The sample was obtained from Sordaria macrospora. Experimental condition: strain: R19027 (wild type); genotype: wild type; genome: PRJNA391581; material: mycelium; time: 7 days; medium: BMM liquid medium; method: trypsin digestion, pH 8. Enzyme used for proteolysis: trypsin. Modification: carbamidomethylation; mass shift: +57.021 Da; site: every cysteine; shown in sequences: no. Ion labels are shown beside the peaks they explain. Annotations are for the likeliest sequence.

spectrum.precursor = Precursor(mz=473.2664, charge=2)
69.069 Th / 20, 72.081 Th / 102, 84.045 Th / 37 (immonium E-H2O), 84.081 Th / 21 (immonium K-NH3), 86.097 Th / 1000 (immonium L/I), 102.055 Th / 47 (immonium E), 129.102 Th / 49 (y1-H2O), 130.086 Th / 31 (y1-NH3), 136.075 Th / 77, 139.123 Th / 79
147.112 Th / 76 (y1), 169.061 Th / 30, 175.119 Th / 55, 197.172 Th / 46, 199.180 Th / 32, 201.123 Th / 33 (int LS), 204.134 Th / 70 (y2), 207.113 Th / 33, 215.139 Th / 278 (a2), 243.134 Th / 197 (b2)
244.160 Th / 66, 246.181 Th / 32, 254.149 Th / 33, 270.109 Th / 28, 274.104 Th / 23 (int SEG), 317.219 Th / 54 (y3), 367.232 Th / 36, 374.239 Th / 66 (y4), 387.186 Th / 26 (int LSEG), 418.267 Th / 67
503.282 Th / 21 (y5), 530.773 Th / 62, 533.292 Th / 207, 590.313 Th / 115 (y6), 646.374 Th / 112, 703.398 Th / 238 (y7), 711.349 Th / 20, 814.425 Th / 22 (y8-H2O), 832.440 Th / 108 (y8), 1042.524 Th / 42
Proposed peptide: IELSEGLGK (firm)
Mods: none
Chemical formula: C41H72N10O15
Matched intensity: 68%
Cleavages seen: 8 of 8
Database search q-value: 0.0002
Protein match: Carboxylesterase type B domain-containing protein (SMACR_02515, A0A8S8ZNF9)
Position in protein: 850-858
Taxon: Sordaria macrospora
Neutral mass: 944.518 Da
Order taken from the database: none